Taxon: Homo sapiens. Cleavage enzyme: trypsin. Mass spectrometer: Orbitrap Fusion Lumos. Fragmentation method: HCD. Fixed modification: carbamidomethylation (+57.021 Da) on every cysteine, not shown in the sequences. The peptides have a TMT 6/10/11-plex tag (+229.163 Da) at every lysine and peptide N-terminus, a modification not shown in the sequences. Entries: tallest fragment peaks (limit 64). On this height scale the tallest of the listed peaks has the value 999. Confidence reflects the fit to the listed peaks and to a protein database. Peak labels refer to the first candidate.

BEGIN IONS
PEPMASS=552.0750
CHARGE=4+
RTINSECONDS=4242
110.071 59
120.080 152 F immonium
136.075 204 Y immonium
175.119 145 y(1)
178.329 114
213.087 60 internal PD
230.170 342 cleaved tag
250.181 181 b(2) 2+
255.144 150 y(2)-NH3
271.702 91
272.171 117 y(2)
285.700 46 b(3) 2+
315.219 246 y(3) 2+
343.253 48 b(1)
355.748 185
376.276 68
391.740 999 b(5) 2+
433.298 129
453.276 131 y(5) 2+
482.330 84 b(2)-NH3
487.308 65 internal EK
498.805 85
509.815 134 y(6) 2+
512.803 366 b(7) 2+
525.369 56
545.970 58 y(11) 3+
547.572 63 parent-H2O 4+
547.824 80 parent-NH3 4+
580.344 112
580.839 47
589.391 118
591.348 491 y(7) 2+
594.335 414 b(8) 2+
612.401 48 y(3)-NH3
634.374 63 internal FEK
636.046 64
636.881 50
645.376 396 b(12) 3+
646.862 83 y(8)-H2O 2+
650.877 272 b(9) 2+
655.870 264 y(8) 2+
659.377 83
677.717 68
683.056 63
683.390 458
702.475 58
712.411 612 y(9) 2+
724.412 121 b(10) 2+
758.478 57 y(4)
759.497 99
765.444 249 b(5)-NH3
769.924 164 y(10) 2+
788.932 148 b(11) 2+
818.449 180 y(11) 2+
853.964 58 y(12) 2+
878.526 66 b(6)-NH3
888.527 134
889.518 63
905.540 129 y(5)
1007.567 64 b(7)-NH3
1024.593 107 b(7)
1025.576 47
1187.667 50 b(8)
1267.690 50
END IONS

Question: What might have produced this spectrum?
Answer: LRAPDLEYLFEKPR (very strong)

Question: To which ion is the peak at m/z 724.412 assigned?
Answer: What appears at m/z 724.412 is b(10) 2+, namely the first 10 residues (LRAPDLEYLF), charge 2+.